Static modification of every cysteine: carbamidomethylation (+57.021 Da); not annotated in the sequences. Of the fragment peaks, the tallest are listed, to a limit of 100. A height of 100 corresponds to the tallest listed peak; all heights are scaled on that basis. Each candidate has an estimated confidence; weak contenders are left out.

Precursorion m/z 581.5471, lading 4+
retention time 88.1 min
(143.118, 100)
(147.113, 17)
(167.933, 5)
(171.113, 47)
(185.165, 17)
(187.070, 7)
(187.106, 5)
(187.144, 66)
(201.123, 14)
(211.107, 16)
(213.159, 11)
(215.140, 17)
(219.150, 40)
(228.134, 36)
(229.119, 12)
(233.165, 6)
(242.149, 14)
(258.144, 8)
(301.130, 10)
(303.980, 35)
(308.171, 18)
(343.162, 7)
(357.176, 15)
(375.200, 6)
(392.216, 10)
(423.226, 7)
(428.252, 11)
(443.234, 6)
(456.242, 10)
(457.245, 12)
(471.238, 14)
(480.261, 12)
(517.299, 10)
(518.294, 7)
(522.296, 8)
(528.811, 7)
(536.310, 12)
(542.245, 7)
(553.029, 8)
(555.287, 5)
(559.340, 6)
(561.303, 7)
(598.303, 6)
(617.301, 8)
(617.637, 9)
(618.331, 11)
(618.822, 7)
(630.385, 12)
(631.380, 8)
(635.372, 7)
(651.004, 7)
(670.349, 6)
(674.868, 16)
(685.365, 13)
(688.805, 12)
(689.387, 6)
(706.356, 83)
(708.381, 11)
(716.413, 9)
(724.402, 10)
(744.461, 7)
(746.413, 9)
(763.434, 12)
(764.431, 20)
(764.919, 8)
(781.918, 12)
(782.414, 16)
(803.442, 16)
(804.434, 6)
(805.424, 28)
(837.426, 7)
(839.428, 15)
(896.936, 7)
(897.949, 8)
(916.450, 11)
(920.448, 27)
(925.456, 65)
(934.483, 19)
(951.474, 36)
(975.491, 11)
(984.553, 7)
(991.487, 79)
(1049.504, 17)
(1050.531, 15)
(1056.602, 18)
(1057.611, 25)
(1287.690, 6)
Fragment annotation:
147.11: y1
211.11: b2-NH3
228.13: b2
375.20: b3
457.25: b4-NH3
561.30: y10^2+
598.30: y16^3+
617.30: y17^3+
617.64: y17^3+ 13C
618.33: y11^2+
674.87: y12^2+
724.40: y13^2+
781.92: y14^2+
782.41: y14^2+ 13C
839.43: y15^2+
896.94: y16^2+
916.45: y17-H2O^2+
925.46: y17^2+
984.55: y9
Proposed peptide: VQFVGDDDVLNHILDREGGPK, almost certain
PTMs: none; Monoisotopic mass: 2322.1604 Da; Share of listed intensity explained: 20%; Cleavages seen: 12 of 20; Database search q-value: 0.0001
Probable second peptide in the scan: GIADVPEWFK, charge 2, m/z 581.30; its peaks: b2 171.11, b3 242.15, b4 357.18, b5 456.24, y3 480.26, y5 706.36, y6 805.42, y7 920.45, y8 991.49

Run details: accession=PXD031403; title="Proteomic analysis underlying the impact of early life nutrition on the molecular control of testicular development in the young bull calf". The sample was taken from Bos taurus. Sample details: material: testes parenchyma. Digestion protease: trypsin. The mass spectrometer used was Q Exactive, with HCD as the fragmentation method.